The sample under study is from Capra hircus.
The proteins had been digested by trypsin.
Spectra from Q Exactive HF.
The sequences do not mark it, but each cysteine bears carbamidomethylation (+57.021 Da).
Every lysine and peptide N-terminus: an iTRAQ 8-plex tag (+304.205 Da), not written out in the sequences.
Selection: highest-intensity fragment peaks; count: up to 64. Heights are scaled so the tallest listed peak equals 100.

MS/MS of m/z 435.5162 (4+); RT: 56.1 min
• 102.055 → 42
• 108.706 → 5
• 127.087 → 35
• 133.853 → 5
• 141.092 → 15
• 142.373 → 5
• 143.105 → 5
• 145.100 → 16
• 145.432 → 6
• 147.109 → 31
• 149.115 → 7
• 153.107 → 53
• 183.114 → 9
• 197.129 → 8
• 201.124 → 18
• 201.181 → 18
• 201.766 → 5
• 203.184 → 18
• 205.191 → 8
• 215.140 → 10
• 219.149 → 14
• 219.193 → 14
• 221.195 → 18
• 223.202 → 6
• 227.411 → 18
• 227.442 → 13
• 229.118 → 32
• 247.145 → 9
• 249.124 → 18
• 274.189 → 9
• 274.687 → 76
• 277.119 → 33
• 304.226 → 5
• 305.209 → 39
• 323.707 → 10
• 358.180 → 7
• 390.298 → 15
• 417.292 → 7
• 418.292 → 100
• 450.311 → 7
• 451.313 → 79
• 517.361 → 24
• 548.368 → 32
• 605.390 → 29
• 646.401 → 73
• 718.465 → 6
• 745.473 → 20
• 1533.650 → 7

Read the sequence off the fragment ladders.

Since the precursor at m/z 435.5162 has charge 4+, its neutral mass is 1738.036 Da.

y-ion ladder, read starting at the C-terminus, from H2O plus a proton (19.018):
y1 451.313: +432.295 = K(+304.21)
y2 548.368: +97.055 = P
y3 605.390: +57.022 = G
y4 718.465: +113.075 = L/I
Interval from the last y ion to the full peptide (MH+): 1020.58 = a gap (residues unknown)

Stepping through the b ions from the N-terminus, beginning from a proton (1.007):
b1 418.292: +417.285 = L/I with the terminal +304.21
b2 517.361: +99.069 = V
b3 646.401: +129.040 = E
b4 745.473: +99.072 = V

Joining the ladders at b 745.473 and y 718.465: 276.11 = a mass that would fit E + F

These steps get as far as LVEV[276.11 Da]LGPK, leaving the gaps open. I and L are not distinguished.

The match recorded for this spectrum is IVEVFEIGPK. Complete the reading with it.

276.11: FE, 276.111 by calculation
The peptide's calculated mass is 1738.049 Da.

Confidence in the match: 99%
Ions assigned:
b1: 418.292
y1: 451.313
y2^2: 274.687
b3: 646.401
Imm-E: 102.055
intact tag: 305.209
internal VE: 229.118
y2: 548.368
y3: 605.390
b2: 517.361
b4: 745.473
internal VE-CO: 201.124
a1: 390.298
y4: 718.465